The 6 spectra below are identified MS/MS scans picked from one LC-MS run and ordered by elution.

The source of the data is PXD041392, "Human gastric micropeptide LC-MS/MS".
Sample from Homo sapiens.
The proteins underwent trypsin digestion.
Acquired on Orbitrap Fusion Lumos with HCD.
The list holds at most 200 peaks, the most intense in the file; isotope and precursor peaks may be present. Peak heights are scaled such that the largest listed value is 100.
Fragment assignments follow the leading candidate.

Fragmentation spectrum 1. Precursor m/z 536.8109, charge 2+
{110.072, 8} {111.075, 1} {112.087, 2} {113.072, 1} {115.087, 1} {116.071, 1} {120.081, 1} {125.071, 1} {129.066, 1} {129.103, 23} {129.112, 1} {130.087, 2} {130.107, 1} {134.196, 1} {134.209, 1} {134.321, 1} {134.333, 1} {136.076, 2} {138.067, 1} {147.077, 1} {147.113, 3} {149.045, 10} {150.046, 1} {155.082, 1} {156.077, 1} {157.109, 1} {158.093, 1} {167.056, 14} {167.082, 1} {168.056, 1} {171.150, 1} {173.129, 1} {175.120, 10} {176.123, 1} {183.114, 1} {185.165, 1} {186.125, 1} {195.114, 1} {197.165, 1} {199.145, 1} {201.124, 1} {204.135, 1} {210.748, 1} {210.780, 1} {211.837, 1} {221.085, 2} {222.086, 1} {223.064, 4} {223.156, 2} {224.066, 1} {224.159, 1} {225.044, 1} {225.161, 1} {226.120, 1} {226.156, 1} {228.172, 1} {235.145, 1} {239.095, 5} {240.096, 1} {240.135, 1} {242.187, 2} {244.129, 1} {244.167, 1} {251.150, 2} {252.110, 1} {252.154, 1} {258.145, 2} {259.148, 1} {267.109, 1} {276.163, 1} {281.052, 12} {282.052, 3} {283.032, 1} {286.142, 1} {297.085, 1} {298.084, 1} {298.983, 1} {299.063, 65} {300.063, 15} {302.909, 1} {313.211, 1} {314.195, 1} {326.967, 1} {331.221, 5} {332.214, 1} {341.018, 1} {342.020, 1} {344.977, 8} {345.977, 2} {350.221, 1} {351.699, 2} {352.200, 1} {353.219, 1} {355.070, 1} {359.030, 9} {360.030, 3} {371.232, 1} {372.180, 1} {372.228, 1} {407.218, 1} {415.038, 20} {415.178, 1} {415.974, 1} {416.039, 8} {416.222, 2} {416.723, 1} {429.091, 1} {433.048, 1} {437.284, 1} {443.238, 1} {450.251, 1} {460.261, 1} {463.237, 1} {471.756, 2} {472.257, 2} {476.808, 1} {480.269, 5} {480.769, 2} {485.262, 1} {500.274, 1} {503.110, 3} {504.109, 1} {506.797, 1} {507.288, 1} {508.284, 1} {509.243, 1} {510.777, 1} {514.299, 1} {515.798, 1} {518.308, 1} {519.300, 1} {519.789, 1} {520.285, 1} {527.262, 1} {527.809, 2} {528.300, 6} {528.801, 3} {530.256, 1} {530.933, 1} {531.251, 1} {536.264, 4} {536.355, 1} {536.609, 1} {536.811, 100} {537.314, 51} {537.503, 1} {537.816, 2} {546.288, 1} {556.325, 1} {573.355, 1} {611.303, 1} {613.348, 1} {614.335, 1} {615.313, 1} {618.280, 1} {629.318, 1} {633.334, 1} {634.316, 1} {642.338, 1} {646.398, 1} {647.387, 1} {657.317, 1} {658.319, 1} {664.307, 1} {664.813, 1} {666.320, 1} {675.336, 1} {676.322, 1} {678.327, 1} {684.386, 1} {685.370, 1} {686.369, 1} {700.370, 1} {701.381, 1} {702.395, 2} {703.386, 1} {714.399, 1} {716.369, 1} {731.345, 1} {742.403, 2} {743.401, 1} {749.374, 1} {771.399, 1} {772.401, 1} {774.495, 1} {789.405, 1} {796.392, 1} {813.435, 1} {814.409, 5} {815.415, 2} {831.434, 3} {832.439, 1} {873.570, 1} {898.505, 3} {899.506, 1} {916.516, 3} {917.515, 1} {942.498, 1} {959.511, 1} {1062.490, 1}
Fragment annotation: imm(R-NH3) 112.087; y1-H2O 157.109; y1-NH3 158.093; y1 175.120; y1 isotope 176.123; b2-NH3 225.161; b2 242.187; y2-H2O 313.211; y2-NH3 314.195; y2 331.221; y5++ 351.699; y5++ isotope 352.200; b3-H2O 353.219; b3 371.232; internal EEI 372.180; y6-H2O++ 407.218; y6++ 416.222; y6++ isotope 416.723; y3-NH3 443.238; y3 460.261; y7-NH3++ 471.756; y7-NH3++ isotope 472.257; y7++ 480.269; y7++ isotope 480.769; b4 500.274; prec-H2O++ 527.809; prec-NH3++ 528.300; prec-NH3++ isotope 528.801; prec++ 536.811; prec++ isotope 537.314; prec++ 2nd isotope 537.816; y4-NH3 556.325; y4 573.355; y5-H2O 684.386; y5-NH3 685.370; y5-NH3 isotope 686.369; y5 702.395; b6 742.403; b6 isotope 743.401; y6-H2O 813.435; y6-NH3 814.409; y6-NH3 isotope 815.415; y6 831.434; y6 isotope 832.439; b7 898.505; b7 isotope 899.506; y7-NH3 942.498
Possible identities:
1. LKEEIERR, 99%

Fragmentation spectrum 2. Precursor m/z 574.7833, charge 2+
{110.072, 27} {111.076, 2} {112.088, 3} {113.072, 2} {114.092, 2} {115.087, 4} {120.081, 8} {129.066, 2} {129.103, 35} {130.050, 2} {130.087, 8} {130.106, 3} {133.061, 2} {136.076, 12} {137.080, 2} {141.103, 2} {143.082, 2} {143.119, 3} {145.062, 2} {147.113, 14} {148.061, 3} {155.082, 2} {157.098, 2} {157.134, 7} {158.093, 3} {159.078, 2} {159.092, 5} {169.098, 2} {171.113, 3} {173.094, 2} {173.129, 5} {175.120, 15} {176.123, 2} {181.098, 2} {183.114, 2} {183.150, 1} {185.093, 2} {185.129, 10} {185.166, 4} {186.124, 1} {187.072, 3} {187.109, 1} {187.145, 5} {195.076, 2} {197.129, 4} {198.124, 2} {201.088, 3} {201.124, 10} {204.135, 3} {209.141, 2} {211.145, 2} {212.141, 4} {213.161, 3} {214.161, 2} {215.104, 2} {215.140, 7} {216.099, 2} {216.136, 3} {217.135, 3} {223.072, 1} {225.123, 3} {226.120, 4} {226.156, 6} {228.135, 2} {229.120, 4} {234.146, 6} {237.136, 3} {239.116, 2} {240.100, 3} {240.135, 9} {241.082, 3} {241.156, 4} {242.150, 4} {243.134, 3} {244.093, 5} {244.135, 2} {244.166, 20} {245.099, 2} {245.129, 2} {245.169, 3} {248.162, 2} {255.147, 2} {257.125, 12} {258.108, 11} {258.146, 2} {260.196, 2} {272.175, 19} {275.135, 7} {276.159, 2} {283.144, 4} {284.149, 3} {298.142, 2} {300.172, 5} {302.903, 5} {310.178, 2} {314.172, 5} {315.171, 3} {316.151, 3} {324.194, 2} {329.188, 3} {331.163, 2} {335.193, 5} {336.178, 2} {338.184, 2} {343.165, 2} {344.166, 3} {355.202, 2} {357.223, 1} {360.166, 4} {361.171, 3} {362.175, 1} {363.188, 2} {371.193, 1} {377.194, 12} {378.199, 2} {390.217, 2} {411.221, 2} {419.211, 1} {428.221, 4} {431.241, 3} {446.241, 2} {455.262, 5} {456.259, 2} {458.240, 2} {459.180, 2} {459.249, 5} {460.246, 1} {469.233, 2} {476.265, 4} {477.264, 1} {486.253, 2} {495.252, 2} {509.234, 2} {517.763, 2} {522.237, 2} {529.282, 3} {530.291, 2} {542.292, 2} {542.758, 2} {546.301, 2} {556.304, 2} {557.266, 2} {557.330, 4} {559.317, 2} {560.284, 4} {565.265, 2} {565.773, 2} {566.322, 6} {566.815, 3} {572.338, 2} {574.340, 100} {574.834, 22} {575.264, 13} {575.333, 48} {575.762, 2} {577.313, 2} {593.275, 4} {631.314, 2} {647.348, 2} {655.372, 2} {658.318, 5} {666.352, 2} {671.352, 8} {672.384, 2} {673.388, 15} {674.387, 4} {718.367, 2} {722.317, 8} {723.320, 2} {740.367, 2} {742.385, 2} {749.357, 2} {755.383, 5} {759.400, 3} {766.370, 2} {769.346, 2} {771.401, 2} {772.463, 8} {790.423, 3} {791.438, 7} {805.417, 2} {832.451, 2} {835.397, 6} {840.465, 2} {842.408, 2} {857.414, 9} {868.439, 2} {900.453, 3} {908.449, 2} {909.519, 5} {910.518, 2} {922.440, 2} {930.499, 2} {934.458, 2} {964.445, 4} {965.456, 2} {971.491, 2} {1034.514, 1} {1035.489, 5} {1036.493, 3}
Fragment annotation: imm(R-NH3) 112.088; a2 157.134; y1-NH3 158.093; y1 175.120; y1 isotope 176.123; b2 185.129; b3 314.172; y4-CH4SO 458.240; y9-H2O++ 509.234; y4 522.237; b5 556.304; y5 593.275; y6-CH4SO 658.318; y6 722.317; y6 isotope 723.320; y7-CH4SO 771.401; y7 835.397; y8 964.445; y8 isotope 965.456; y9 1035.489; y9 isotope 1036.493
Possible identities:
1. IAEIEAEM(ox)AR, 90%
Probably co-isolated: RADLNQGIGEPQSPSR (3+), giving y4 446.241; b4 456.259; y6 671.352; b7 755.383; y8 857.414

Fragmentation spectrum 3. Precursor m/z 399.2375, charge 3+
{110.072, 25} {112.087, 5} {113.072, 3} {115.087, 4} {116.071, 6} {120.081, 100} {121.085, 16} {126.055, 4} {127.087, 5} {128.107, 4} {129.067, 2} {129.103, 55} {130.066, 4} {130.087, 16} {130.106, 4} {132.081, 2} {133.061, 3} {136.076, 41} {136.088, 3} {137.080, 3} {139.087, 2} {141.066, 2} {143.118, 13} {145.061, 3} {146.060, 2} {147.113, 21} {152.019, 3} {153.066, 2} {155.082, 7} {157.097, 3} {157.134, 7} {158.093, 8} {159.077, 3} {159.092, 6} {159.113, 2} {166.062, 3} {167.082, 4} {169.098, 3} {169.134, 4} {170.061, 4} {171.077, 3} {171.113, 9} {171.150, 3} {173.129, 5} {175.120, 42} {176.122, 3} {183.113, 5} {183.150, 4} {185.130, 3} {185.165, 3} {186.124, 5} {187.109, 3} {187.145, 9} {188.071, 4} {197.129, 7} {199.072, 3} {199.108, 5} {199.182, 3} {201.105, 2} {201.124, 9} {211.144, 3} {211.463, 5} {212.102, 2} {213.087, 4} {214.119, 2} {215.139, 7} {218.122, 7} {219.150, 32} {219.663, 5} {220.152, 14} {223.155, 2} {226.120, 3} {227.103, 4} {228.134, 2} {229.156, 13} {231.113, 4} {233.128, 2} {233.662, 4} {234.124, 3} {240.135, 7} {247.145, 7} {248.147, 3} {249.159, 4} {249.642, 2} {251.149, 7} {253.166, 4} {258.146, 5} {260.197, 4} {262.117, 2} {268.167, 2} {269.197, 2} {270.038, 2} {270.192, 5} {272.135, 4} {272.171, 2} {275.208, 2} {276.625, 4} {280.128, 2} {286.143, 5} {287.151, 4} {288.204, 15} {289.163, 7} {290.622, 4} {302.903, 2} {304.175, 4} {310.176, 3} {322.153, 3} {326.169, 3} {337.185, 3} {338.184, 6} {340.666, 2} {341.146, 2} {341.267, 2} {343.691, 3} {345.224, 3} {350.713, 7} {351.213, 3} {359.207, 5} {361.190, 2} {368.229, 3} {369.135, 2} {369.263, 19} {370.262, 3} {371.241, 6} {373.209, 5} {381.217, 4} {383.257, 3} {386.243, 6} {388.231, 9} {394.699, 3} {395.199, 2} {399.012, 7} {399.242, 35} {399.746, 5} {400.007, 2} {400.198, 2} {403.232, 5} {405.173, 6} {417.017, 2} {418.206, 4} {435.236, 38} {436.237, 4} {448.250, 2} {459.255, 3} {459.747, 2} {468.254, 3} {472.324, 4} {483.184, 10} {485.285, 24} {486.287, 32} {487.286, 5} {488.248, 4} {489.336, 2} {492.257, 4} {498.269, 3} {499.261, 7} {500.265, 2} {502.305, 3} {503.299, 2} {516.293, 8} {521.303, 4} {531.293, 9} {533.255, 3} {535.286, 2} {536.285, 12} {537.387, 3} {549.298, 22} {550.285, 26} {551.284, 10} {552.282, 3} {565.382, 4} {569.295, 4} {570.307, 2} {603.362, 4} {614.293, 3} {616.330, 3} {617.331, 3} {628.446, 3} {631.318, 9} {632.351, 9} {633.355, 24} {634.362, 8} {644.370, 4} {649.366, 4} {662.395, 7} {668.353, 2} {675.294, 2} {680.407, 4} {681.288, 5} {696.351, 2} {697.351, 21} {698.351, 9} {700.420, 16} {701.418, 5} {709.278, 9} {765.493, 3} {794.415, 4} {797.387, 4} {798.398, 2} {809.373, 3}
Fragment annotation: imm(R-NH3) 112.087; b2-NH3++ 127.087; y1-NH3 158.093; y1 175.120; y1 isotope 176.122; b4++ 233.662; b2-NH3 253.166; b2 270.192; y2-NH3 272.135; y2 289.163; a3 341.267; b3 369.263; y3 388.231; y4-NH3 499.261; y4-NH3 isotope 500.265; y4 516.293; a5 537.387; b5 565.382; y5-NH3 614.293; y5 631.318; b6-H2O 662.395; b6 680.407
Possible identities:
1. LRVPVDQVNR, 90%
Probably co-isolated: KGTVYLTPYR (3+), giving b2 186.124; y2 338.184; b4 386.243; y3 435.236; y4 536.285; y5 649.366

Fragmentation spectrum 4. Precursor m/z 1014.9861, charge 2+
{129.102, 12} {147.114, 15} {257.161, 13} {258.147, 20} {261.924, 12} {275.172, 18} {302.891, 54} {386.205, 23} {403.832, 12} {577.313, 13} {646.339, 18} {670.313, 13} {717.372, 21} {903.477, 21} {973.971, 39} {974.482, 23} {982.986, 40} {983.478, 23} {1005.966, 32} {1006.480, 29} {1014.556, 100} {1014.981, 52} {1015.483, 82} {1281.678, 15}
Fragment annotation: y1-H2O 129.102; y1 147.114; y2-H2O 257.161; y2-NH3 258.147; y2 275.172; y3-H2O 386.205; y5 646.339; y6 717.372; y8 903.477; prec-CH4SO++ 982.986; prec-H2O++ 1005.966; prec-NH3++ 1006.480; prec++ 1014.981; prec++ isotope 1015.483; y11 1281.678
Possible identities:
1. EM(ox)EINDHQLSVAELEQK, 90%

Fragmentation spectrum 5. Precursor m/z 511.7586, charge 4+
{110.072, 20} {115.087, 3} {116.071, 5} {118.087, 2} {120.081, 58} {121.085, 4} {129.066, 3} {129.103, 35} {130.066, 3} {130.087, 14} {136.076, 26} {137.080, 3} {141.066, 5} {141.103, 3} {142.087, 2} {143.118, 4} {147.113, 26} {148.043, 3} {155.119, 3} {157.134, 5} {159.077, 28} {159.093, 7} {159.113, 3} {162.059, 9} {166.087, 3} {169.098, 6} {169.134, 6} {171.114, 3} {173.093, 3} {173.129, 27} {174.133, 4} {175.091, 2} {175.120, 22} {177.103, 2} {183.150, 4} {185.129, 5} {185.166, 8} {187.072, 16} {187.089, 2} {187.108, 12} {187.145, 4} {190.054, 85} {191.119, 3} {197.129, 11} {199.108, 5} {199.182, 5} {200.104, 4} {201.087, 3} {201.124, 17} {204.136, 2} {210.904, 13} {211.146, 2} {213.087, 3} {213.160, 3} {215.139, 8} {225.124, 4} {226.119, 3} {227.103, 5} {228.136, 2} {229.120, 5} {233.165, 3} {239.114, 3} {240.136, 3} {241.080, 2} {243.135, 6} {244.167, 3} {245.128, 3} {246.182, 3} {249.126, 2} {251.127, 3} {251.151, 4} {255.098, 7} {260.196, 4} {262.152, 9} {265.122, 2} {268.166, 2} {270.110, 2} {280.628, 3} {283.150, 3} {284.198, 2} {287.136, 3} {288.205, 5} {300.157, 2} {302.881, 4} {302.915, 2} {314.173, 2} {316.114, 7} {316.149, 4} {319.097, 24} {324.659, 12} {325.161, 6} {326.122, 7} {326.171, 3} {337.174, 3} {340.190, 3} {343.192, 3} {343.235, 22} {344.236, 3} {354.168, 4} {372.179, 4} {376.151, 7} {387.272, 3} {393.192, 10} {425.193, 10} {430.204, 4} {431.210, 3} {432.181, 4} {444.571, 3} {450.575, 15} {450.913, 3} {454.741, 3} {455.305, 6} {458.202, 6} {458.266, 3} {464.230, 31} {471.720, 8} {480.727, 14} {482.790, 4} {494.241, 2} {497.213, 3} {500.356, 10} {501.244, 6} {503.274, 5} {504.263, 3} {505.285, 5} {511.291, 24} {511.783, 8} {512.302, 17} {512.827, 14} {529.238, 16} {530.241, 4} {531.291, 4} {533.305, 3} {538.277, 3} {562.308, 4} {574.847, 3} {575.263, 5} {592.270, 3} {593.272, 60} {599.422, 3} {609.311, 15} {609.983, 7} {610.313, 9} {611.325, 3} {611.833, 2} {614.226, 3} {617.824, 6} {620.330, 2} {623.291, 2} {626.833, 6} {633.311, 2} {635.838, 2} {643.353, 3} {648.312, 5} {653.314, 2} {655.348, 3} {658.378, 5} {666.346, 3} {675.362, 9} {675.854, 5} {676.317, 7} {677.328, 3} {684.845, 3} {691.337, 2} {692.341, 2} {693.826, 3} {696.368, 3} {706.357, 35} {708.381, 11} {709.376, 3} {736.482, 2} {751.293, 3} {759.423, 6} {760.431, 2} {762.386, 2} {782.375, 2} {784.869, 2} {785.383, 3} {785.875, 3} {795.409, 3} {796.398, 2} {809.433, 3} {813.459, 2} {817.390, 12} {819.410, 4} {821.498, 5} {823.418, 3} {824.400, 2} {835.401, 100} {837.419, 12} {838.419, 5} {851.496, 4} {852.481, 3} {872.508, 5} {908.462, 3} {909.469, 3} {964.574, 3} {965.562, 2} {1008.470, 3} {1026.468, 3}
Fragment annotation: imm(H) 110.072; imm(F) 120.081; imm(F) isotope 121.085; y1-H2O 129.103; y1-NH3 130.087; y1 147.113; y2 246.182; b5++ 265.122; y3 343.235; y3 isotope 344.236; a4 430.204; b4 458.202; y4 458.266; a5 501.244; y9++ 505.285; b5 529.238; b5 isotope 530.241; y11-H2O++ 611.325; y11++ 620.330; b17+++ 633.311; a6 648.312; y6 658.378; y12-H2O++ 675.854; b6 676.317; y12++ 684.845; b12++ 693.826; y7 759.423; y7 isotope 760.431; b14-H2O++ 784.869; y14-NH3++ 785.383; y8 872.508
Possible identities:
1. GDREAFEETHLTSLDPVK, 99%

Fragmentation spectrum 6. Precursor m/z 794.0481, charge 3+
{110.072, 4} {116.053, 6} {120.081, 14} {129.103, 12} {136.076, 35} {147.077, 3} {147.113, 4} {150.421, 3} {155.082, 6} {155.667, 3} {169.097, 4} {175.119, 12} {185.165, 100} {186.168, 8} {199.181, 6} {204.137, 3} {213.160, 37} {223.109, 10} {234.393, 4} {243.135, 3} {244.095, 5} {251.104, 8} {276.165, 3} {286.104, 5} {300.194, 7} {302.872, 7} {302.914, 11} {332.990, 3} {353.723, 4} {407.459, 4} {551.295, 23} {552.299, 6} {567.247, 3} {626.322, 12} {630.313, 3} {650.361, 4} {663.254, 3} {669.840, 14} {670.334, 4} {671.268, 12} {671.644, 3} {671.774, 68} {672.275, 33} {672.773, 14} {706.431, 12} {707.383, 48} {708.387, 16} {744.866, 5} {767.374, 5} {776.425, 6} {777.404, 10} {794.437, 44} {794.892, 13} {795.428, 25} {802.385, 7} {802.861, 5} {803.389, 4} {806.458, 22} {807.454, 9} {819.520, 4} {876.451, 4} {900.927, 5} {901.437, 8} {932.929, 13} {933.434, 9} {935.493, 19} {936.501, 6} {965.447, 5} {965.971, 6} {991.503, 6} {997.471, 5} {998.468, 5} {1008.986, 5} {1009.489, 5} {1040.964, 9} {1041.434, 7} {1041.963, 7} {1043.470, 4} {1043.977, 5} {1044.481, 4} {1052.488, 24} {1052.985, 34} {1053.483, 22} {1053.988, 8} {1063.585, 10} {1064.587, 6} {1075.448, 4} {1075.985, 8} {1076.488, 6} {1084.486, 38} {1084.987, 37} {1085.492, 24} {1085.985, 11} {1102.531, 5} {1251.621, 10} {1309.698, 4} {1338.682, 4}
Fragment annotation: imm(F) 120.081; imm(Y) 136.076; y1 175.119; a2 185.165; a2 isotope 186.168; b2 213.160; internal EN 244.095; y2 276.165; b3 300.194; y5 551.295; y5 isotope 552.299; b6 630.313; y6 650.361; y7 707.383; y7 isotope 708.387; y13++ 744.866; y14++ 802.385; y8 806.458; y16++ 932.929; y16++ isotope 933.434; y9 935.493; y9 isotope 936.501; y17++ 997.471; y18++ 1040.964; y19-CH4SO++ 1052.488; y19-CH4SO++ isotope 1052.985; y19-CH4SO++ 2nd isotope 1053.483; y19-CH4SO++ 3rd isotope 1053.988; y10 1063.585; y10 isotope 1064.587; y19-NH3++ 1075.985; y19-NH3++ isotope 1076.488; y19++ 1084.486; y19++ isotope 1084.987; y19++ 2nd isotope 1085.492; y19++ 3rd isotope 1085.985; y12-CH4SO 1309.698
Possible identities:
1. LVSSENFDDYM(ox)KEVGVGFATR, 99%